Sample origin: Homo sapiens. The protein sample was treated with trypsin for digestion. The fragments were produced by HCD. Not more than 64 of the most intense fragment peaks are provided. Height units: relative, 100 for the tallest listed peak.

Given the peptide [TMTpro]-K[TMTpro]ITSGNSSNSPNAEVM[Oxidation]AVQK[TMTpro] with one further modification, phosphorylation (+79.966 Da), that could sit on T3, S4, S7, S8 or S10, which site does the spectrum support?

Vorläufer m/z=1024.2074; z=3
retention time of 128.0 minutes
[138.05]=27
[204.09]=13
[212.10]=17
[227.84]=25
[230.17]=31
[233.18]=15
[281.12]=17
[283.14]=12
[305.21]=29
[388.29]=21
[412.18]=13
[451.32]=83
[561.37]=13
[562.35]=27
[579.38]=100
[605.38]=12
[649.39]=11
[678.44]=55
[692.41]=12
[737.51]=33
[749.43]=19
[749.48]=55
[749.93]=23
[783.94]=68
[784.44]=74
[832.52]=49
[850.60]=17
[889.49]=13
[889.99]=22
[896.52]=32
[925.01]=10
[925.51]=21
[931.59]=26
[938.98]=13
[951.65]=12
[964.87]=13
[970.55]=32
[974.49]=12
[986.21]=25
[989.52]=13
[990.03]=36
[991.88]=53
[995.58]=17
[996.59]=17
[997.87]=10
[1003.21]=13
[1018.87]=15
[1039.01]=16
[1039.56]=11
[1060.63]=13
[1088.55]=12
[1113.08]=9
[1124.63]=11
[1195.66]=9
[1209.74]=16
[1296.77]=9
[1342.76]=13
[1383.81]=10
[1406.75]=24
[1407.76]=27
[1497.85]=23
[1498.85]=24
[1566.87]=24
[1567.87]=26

The evidence from b(8)++ at 692.41, b(9)++ at 749.43 and b(9) at 1497.85 fits S10 and not S8. Fits S10, not S7: b(8)++ at 692.41, b(9)++ at 749.43 and b(9) at 1497.85. When tested against b(9)++ at 749.43, b(6) at 1209.74 and b(9) at 1497.85, the placement at S10 holds and the placement at S4 does not. So it is S10: [TMTpro]-K[TMTpro]ITSGNSSNS[Phospho]PNAEVM[Oxidation]AVQK[TMTpro].

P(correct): 99%
Labelled peaks: 451.32 y(1), 579.38 y(2), 678.44 y(3), 749.48 y(4), 896.52 y(5), 995.58 y(6), 1124.63 y(7), 1195.66 y(8), 1406.75 y(10), 737.51 b(1), 850.60 b(2), 951.65 b(3), 1209.74 b(6), 605.38 b(6)++, 1296.77 b(7), 1383.81 b(8), 692.41 b(8)++, 1497.85 b(9), 749.43 b(9)++, 561.37 y(2)-H2O, 562.35 y(2)-NH3, 832.52 y(5)-CH4SO, 931.59 y(6)-CH4SO, 1060.63 y(7)-CH4SO, 1342.76 y(10)-CH4SO, 1566.87 b(10)-H3PO4, 783.94 b(10)-H3PO4++, 889.49 b(12)-H3PO4++, 925.01 b(13)-H3PO4++, 989.52 b(14)-H3PO4++, 212.10 PN internal, 283.14 PNA internal, 412.18 PNAE internal, 305.21 tag ion, 749.93 b(9)++ M+1, 784.44 b(10)-H3PO4++ M+1, 889.99 b(12)-H3PO4++ M+1, 925.51 b(13)-H3PO4++ M+1, 996.59 y(6) M+1, 1407.76 y(10) M+1, 1498.85 b(9) M+1, 1567.87 b(10)-H3PO4 M+1